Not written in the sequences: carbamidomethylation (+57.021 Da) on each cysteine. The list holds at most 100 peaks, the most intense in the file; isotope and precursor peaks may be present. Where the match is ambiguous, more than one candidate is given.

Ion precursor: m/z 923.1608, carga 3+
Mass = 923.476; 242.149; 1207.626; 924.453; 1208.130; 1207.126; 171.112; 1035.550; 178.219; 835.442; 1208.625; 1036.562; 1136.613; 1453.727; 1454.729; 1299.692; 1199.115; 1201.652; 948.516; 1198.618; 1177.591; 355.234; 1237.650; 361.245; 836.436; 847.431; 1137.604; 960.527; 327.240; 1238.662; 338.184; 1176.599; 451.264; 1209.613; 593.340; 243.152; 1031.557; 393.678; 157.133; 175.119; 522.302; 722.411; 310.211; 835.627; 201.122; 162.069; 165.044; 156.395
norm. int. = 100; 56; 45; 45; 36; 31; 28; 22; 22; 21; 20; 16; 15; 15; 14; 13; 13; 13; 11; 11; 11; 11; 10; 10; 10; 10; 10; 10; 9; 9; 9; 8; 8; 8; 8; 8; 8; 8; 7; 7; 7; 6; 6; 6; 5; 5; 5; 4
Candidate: AVAIPNRPPDAVLTDTTSLNQAALYR 99%
Mods: none | Precursor mass error: -2.1 ppm | Explained intensity: 60% | Backbone bonds with an ion: 16 of 25 | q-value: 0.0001 | Source protein: Peroxisomal multifunctional enzyme type 2 (HSD17B4, P51659) | Protein positions: 481-506 | Precursor neutral mass: 2766.461 Da | Peptide ends: one end was not made by the enzyme | Order taken from the database: A1-V2, P5-D10, A11-V12, T14-D15, N20-Q21
Annotated peaks: b2 = 171.11 | y1 = 175.12 | SL internal = 201.12 | b3 = 242.15 | b3 isotope = 243.15 | a4 = 327.24 | y2 = 338.18 | b4 = 355.23 | y3 = 451.26 | y4 = 522.30 | y5 = 593.34 | y7 = 835.44 | y8 = 948.52 | b10 = 1031.56 | y9 = 1035.55 | y9 isotope = 1036.56 | y10 = 1136.61 | y22-17^2 = 1198.62 | y22-17^2 isotope = 1199.12 | b12 = 1201.65 | y22^2 = 1207.13 | y22^2 isotope = 1207.63 | y22^2 2nd isotope = 1208.13 | y22^2 3rd isotope = 1208.63 | y11 = 1237.65 | y11 isotope = 1238.66 | y13 = 1453.73 | y13 isotope = 1454.73

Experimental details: The origin of the sample is Homo sapiens. Sample details: material: retinal pigment epithelium, organelle-enriched fraction; clinical group: early AMD (Minnesota Grading System stage 2). Proteins were proteolysed with trypsin. Tandem mass spectra were obtained on Orbitrap Fusion Lumos.